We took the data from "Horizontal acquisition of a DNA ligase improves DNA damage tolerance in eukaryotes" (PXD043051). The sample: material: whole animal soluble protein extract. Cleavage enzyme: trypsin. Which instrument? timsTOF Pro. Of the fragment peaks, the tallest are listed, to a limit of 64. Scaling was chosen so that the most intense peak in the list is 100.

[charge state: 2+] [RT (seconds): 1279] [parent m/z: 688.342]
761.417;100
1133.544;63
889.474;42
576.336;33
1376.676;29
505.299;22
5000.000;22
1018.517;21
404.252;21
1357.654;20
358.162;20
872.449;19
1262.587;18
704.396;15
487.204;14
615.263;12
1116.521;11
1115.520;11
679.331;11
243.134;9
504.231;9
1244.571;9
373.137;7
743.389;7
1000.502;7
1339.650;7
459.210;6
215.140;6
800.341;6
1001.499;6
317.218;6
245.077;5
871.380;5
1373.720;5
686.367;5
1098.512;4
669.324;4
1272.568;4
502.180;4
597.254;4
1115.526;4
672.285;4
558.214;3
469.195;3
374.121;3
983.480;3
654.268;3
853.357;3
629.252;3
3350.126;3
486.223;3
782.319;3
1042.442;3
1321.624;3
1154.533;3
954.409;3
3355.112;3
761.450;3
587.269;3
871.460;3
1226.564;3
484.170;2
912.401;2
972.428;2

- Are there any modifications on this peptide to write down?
  No, there is none to report.

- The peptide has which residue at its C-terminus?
  Lysine [K].

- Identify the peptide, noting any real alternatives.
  {"LEDEQGQATSLGK": "99%"}

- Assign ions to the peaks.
  - 317.218: y3 +LGK
- 404.252: y4 +S
- 505.299: y5 +T
- 576.336: y6 +A
- 704.396: y7 +Q
- 761.417: y8 +G
- 889.474: y9 +Q
- 1018.517: y10 +E
- 1133.544: y11 +D
- 1262.587: y12 +E
- 243.134: b2 +LE
- 358.162: b3 +D
- 487.204: b4 +E
- 615.263: b5 +Q
- 672.285: b6 +G
- 800.341: b7 +Q
- 871.380: b8 +A
- 972.428: b9 +T
- 871.460: y9-H2O
- 872.449: y9-NH3
- 1000.502: y10-H2O
- 1001.499: y10-NH3
- 1115.526: y11-H2O
- 1116.521: y11-NH3
- 1244.571: y12-H2O
- 469.195: b4-H2O
- 597.254: b5-H2O
- 654.268: b6-H2O
- 954.409: b9-H2O
- 1042.442: b10-NH3
- 1154.533: b11-H2O
- 215.140: a2
- 459.210: a4
- 587.269: a5
- 679.331: p-H2O^2
- 245.077: internal ED
- 373.137: internal DEQ
- 374.121: internal EDE
- 502.180: internal EDEQ